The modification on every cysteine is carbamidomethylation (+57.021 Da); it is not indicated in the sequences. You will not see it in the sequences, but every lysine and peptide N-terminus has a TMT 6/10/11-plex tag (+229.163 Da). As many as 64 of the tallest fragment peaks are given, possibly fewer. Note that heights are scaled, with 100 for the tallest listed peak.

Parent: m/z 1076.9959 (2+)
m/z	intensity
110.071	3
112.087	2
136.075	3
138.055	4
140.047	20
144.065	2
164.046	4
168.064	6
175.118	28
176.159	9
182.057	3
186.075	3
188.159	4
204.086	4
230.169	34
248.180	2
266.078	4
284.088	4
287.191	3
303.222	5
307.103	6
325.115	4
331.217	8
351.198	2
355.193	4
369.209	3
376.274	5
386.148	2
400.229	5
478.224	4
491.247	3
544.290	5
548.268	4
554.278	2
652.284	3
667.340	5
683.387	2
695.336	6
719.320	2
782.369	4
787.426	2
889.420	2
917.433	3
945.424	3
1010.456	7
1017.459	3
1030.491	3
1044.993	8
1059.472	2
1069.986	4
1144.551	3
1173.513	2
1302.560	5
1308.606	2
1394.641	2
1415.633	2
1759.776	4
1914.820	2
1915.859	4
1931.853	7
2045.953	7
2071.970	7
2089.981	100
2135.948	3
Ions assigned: 175.118 -> y1 | 478.224 -> y4 | 331.217 -> b1 | 491.247 -> b2 | 548.268 -> b3 | 695.336 -> b4 | 782.369 -> b5 | 945.424 -> b6 | 1059.472 -> b8 | 1173.513 -> b9 | 1302.560 -> b10 | 1415.633 -> b11 | 787.426 -> y7-CH4SO | 1144.551 -> y11-CH4SO | 1394.641 -> y13-CH4SO | 303.222 -> a1 | 667.340 -> a4 | 917.433 -> a6 | 1044.993 -> parent-CH4SO^2 | 112.087 -> Imm-R-NH3 | 136.075 -> Imm-Y | 230.169 -> tag ion
Putative peptide: TCGFSYGGNEIM[Oxidation]LSTDR [0.99]
Theoretical neutral mass: 2151.9768 Da; Precursor mass error: +0.2 ppm; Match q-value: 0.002; From protein: Eukaryotic translation initiation factor 3 subunit I (v1g239264, A7RM20); Organism: Nematostella vectensis; Neutral mass: 2151.977 Da

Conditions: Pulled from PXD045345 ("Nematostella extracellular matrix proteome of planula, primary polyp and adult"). The sample was obtained from Nematostella vectensis. The sample: material: decellularized mesoglea (extracellular matrix). The peptides come from proteins digested with trypsin. Spectra were acquired on Q Exactive.